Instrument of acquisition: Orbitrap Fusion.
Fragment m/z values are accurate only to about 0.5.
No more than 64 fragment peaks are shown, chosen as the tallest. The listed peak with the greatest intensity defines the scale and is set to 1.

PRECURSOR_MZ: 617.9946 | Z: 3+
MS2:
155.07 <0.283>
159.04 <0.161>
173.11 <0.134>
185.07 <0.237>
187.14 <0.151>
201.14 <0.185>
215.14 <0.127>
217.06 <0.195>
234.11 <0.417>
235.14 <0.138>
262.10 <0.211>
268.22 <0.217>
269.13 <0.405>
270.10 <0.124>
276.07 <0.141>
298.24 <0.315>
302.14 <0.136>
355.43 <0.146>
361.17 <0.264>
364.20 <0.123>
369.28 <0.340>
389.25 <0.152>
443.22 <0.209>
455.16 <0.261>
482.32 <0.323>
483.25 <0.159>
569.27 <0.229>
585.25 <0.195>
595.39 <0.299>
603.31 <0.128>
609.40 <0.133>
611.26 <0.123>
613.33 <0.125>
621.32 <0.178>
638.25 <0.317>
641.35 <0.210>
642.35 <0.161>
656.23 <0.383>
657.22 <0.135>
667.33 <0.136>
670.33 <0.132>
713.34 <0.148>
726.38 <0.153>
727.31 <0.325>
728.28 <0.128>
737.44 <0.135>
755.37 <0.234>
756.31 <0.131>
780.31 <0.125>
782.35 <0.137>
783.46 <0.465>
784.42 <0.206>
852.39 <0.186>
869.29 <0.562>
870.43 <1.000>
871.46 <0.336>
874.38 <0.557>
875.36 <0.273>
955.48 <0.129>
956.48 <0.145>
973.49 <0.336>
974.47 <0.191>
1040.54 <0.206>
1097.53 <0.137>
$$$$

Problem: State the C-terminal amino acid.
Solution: The residue is lysine (K).

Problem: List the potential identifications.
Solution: MHWSNVGGLSGMILTLK(+8)
Estimated confidence: almost certain, 99%
Runners-up: nothing close

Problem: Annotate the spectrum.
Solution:
y1	155.07
Imm-W	159.04
y3^2	185.07
y2	268.22
b2	269.13
y5^2	298.24
y3	369.28
b3	455.16
y4	482.32
y5	595.39
b5-H2O	638.25
b5	656.23
b5 M+1	657.22
y6	726.38
a6	727.31
b6	755.37
b6 M+1	756.31
y7	783.46
y7 M+1	784.42
b8	869.29
y8	870.43
y8 M+1	871.46
y10	1040.54
y11	1097.53

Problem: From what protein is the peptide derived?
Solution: Zinc phosphodiesterase ELAC protein 2 (ELAC2, Q9BQ52), residues 113 to 129.

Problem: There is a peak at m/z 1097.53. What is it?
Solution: The ion observed at m/z 1097.53 is y11. It represents the last 11 residues (GGLSGMILTLK), charge 1+.